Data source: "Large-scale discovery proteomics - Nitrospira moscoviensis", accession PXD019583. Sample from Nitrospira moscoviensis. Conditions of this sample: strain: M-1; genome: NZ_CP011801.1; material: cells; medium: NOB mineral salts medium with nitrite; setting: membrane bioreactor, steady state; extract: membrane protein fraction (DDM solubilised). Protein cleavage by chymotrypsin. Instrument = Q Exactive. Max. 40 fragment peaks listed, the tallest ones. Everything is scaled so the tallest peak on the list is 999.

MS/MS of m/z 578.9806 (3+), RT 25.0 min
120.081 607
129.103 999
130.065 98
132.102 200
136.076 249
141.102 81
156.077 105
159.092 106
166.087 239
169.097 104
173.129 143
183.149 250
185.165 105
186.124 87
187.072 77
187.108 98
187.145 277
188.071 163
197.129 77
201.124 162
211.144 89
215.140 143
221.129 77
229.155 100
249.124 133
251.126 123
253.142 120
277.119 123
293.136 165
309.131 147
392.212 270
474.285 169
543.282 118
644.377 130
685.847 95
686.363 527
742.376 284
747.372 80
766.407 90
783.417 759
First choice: ADKVEQAPLPPDRLW, probability 0.90
Mods: none; Formula: C79H123N21O23; Calculated mass: 1733.9101 Da; Precursor error: +5.7 ppm; Matched intensity: 29%; Backbone bonds with an ion: 6 of 14; From protein: Uncharacterized protein (NITMOv2_1019, A0A0K2G909); Residues: 13-27; Organism: Nitrospira moscoviensis; Observed mass: 1733.920 Da; Order taken from the database: A1-D2, K3-E5, Q6-A7, P8-L9, P11-D12, R13-W15
Labelled peaks: 474.285 is y3 +RLW, 686.363 is y5 +PD, 783.417 is y6 +P, 392.212 is y6++, 187.072 is b2 +AD, 543.282 is b5 +KVE, 742.376 is b7 +QA, 159.092 is imm(W)